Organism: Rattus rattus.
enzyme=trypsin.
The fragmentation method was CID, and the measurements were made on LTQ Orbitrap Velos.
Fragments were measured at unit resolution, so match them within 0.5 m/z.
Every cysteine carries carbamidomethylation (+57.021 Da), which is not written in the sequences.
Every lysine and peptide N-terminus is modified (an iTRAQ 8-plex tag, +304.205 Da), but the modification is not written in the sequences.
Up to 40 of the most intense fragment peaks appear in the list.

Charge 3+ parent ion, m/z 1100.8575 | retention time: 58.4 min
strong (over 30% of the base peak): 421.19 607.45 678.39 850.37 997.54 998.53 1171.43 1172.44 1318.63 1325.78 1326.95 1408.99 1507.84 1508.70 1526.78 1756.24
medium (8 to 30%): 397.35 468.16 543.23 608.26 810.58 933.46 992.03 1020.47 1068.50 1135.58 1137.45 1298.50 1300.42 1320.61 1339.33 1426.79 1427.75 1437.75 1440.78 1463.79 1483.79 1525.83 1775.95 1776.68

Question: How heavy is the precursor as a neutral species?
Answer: In daltons, 3299.551, from (m/z − 1.00728) × 3.

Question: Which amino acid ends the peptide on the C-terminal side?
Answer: That is arginine (R).

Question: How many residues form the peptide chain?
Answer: Residues: 27.

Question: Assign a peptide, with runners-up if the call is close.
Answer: YDQATDTILTVTENIFSSM[+15.9949]GDAGEM[+15.9949]VR (99%)

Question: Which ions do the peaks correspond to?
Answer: y3 at 421.19, y5 at 607.45, y6 at 678.39, y7 2+ at 397.35, y8 at 850.37, y9 at 997.54, y11 at 1171.43, y12 at 1318.63, y16 at 1775.95, b1 at 468.16, b9 at 1325.78, b10 at 1426.79, b11 at 1525.83, b15 2+ at 992.03, b24 2+ at 1440.78, b11-H2O at 1507.84, y5 13C at 608.26, y11 13C at 1172.44, b9 13C at 1326.95, b10 13C at 1427.75, b11-H2O 13C at 1508.70

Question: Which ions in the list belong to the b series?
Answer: b1, b9, b10, b11, b15 and b24.

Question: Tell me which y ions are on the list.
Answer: y3, y5, y6, y7, y8, y9, y11, y12 and y16.

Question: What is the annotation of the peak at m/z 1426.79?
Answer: The signal at m/z 1426.79 corresponds to b10, namely the first 10 residues (YDQATDTILT), charge 1+.

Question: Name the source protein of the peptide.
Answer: Talin 1 (Tln1, G3V852, Rattus norvegicus), residues 847 to 873; number of other genes with the same peptide: 1.